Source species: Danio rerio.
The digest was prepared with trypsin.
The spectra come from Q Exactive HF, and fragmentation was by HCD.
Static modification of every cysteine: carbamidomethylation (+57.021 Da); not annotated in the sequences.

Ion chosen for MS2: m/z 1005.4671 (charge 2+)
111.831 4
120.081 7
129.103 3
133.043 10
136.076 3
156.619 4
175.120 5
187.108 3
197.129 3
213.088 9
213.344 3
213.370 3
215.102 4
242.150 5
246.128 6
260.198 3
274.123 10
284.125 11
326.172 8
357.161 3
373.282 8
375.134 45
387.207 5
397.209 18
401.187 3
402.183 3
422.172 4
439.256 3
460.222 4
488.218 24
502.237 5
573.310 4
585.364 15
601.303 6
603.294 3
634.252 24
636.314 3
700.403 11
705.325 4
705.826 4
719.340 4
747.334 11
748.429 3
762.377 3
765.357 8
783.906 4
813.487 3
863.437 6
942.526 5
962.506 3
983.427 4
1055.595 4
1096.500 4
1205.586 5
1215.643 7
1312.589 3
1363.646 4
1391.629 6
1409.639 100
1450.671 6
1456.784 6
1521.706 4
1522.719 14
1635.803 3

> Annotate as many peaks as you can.
175.12,y1 +R
636.31,y5
765.36,y6 +E
983.43,y7 +W[Dioxidation]
1312.59,y10 +SEL
1409.64,y11 +P
705.33,y11++
1522.72,y12 +L
1635.80,y13 +L
215.10,b2 +DV
375.13,b3 +C
488.22,b4 +L
601.30,b5 +L
1391.63,y11-H2O
187.11,a2
460.22,a4
573.31,a5
246.13,internal-CL-CO
274.12,internal-CL
387.21,internal-CLL
133.04,C(cam) immonium
705.83,y11++ isotope

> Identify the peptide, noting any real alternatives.
DVCLLPSELW[Dioxidation]ECTSLR (prob. 0.90)

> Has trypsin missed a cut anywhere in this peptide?
None present.

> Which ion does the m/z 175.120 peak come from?
m/z 175.120 is due to y1, that is, the last residue (R), charge 1+.

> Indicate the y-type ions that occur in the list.
y1, y5, y6, y7, y10, y11, y12 and y13.